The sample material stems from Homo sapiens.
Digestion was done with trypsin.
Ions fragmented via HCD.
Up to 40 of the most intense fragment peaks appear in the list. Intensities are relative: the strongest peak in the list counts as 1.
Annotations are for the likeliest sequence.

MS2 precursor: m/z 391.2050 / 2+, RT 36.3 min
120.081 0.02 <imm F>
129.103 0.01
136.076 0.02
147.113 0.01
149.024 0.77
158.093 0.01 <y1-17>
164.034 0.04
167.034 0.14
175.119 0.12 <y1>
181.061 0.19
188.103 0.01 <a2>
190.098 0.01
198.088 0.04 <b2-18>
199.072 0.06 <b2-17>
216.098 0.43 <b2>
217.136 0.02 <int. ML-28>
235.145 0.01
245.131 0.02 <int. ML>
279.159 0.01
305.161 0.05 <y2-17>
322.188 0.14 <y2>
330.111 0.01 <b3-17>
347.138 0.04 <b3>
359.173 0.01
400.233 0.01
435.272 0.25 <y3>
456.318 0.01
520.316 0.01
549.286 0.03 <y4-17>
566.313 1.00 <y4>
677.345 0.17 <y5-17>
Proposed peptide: SQMLFR - 95%
Modifications: none
Elemental formula: C34H56N10O9S
Mass error: +0.3 ppm
Stretches of unproven order: S1-Q2